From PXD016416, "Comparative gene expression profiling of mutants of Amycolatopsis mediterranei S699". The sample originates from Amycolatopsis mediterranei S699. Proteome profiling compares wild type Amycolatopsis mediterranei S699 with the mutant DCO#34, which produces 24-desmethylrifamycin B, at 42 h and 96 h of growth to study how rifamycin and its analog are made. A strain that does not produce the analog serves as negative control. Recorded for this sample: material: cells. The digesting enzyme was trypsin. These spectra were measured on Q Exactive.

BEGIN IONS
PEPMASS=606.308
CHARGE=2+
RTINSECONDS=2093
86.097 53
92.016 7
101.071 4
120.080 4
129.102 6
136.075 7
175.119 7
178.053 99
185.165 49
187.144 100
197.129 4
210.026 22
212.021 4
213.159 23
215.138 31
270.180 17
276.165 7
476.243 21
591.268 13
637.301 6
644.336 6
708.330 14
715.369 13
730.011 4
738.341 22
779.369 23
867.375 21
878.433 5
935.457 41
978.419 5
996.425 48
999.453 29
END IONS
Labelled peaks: immonium L/I (86.097); immonium Y (136.075); y1 (175.119); a2 (185.165); b2 (213.159); b3 (270.180); y5 (637.301); b7-H2O (644.336); y6 (708.330); y7-CH4SO (715.369); y7 (779.369); y8-CH4SO (878.433); y9-CH4SO (935.457); y9 (999.453)
Best match: IVGYAASDLM[+15.9949]R (almost certain, 99%)
Modifications: oxidation on M10
Molecular formula: C52H86N14O17S
Theoretical neutral mass: 1210.6016 Da
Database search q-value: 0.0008
From protein: histidine kinase (RAM_12665, A0A9R0U7W1)
Protein positions: 517-527
Species: Amycolatopsis mediterranei
Measured neutral mass: 1210.601 Da
Probable second peptide in the scan: TLEEFDAETR (2+), giving b2 (215.138); y2 (276.165); y4 (476.243); y5 (591.268); y6 (738.341); y7 (867.375); y8 (996.425)